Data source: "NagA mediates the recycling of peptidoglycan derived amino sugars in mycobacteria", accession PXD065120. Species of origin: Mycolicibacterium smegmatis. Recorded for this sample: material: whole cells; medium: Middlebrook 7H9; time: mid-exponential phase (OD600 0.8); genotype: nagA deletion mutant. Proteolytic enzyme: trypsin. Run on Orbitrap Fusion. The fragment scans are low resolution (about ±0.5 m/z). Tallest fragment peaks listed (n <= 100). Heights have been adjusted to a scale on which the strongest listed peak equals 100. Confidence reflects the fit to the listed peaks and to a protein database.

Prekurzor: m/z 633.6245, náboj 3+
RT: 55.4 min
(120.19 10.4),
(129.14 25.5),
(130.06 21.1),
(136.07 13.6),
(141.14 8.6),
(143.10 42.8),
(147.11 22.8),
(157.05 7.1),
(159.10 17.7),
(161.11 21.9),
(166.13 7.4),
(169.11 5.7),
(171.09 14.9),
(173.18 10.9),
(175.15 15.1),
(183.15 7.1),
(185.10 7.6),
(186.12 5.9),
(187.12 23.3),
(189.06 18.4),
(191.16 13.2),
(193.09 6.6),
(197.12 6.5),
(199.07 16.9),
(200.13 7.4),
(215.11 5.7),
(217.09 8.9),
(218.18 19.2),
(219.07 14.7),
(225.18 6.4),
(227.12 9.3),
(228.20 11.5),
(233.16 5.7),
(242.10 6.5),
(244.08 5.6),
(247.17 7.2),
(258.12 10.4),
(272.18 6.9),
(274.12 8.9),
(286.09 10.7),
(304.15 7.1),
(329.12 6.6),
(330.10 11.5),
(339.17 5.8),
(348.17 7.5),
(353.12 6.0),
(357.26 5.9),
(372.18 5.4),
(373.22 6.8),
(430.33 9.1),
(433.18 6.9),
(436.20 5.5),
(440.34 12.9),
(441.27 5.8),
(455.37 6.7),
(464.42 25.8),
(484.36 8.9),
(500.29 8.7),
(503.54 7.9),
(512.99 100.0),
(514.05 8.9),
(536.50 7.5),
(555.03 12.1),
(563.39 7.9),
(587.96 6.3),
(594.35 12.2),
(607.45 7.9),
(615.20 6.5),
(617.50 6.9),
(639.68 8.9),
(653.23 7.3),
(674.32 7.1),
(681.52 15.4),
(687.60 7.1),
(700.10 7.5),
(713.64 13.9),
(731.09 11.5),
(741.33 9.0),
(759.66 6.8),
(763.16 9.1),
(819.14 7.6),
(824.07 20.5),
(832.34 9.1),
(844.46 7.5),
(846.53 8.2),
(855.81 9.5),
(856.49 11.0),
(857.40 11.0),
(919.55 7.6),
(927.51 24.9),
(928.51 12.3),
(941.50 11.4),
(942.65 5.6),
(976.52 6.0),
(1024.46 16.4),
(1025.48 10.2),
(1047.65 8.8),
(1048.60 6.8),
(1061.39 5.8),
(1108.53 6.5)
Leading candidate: STGEVM(+15.99)GIDHDFGTAFAK
Match probability: 0.99
Other possibilities: none
Molecular formula: C82H123N21O29S
Calculated mass: 1897.8516 Da
Matched intensity: 31%
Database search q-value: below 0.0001
From protein: Carbamoyl phosphate synthase large chain (carB, A0QWS5)
Protein's organism: Mycolicibacterium smegmatis
Observed mass: 1897.852 Da
Peak assignments: {"imm. F": 120.19, "y1-H2O": 129.14, "y1": 147.11, "a2": 161.11, "b2-H2O": 171.09, "b2": 189.06, "y2": 218.18, "b3-H2O": 228.20, "y3-NH3": 348.17, "y4": 436.20, "b10-H2O++": 512.99, "y10++": 555.03, "y6": 594.35, "y12++": 639.68, "y13++": 713.64, "y7": 741.33, "y14++": 763.16, "y16++": 855.81, "y8": 856.49, "y10": 1108.53}